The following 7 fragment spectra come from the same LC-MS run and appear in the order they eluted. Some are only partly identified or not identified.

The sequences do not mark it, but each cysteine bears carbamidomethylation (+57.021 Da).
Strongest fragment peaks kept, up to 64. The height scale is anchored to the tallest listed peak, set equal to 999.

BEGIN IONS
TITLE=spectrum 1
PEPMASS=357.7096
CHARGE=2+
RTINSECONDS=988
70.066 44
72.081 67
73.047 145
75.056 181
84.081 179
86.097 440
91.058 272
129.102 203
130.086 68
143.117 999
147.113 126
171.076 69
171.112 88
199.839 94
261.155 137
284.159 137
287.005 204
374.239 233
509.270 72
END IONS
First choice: unidentified

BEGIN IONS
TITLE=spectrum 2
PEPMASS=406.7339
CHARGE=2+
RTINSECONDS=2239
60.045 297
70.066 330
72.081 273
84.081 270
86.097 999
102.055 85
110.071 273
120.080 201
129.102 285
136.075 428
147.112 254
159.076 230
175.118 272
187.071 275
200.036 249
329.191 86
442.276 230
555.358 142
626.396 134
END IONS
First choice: DAALGPIR [probable]
Calculated monoisotopic mass: 811.4552 Da
Mass error: -2.4 ppm
Residues the ladder does not order: D1-A2, G5-I7
Annotation: 70.07 imm(P); 86.10 imm(L/I); 159.08 a(2); 175.12 y(1); 187.07 b(2); 442.28 y(4); 555.36 y(5); 626.40 y(6)

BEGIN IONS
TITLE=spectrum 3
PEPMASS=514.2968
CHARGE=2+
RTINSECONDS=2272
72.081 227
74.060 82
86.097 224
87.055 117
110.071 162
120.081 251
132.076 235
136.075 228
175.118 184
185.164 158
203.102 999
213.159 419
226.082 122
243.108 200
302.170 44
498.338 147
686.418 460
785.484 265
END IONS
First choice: no peptide assigned

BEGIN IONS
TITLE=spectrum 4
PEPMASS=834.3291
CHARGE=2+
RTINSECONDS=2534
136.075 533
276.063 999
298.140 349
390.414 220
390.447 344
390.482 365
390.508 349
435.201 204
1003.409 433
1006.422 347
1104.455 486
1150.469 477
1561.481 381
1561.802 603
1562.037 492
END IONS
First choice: DCIESGPGCAWCQK [probable]
Calculated monoisotopic mass: 1666.6538 Da
Mass error: -6.1 ppm
Residues the ladder does not order: D1-C2, I3-E4, S5-G6, P7-W11, C12-K14
Annotation: 276.06 b(2); 435.20 y(3); 1006.42 y(8); 1150.47 y(10)

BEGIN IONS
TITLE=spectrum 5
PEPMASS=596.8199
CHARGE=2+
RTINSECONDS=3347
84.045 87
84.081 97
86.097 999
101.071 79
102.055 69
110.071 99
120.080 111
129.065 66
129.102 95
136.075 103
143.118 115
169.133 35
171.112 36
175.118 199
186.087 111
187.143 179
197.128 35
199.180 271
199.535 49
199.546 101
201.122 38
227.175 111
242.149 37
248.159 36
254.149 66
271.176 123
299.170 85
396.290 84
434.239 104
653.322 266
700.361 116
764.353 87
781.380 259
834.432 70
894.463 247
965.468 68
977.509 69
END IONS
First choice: unidentified

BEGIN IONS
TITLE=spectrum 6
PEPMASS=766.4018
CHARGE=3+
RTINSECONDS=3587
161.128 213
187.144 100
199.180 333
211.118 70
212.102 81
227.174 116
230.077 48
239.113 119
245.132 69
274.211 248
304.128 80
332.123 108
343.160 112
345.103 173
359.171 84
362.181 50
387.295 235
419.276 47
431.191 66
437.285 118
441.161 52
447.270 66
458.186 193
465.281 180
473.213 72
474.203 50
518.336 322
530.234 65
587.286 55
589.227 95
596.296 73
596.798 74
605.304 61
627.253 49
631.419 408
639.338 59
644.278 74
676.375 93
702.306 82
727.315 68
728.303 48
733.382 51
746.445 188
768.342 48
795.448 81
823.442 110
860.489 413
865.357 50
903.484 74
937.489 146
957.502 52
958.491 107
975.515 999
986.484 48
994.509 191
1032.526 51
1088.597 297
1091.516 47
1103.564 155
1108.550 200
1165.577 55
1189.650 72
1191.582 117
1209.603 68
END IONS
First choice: none found

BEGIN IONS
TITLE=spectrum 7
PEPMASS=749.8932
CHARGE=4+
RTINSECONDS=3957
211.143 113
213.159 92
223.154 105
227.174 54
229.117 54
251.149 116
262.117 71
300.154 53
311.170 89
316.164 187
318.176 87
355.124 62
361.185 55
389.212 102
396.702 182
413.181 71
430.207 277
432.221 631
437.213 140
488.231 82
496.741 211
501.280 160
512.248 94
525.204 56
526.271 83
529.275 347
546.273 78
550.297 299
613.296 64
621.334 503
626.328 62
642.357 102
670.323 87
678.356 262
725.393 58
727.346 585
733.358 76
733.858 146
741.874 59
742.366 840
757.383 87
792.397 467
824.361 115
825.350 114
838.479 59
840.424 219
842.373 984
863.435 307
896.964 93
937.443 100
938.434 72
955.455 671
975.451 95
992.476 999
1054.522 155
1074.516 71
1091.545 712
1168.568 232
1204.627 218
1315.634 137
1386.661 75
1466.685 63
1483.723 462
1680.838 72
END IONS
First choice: unknown
Several fragments fit a peptide of similar m/z: HIADLAGNAEVILPVPAFNVINGGSHAGNK/4 at m/z 749.65, with 251.15 b(2); 318.18 y(3); 389.21 y(4); 437.21 b(4); 526.27 y(5); 550.30 b(5); 621.33 b(6); 670.32 y(7); 678.36 b(7); 727.35 y(8); 792.40 b(8); 863.44 b(9); 992.48 b(10); 1091.55 b(11); 1204.63 b(12)

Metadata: The sample analysed here came from Bos taurus. The study asks how infection with the parasite Theileria annulata changes the protein cargo of extracellular vesicles released by host cells. EV were isolated from a bovine lymphosarcoma cell line (BL20) and the same line infected in vitro with T. annulata (TBL20), with six biological replicates each, and compared by label-free proteomics. The sample: strain: TBL20 (BL20 infected with Theileria annulata Hissar); material: extracellular vesicles from culture supernatant; treatment: Theileria annulata infection; time: 12 hours conditioning; medium: RPMI with 20% EV-depleted fetal calf serum; extract: ultracentrifugation EV pellet, tryptic digest. The proteins were cleaved with trypsin. Spectrometer: Q Exactive.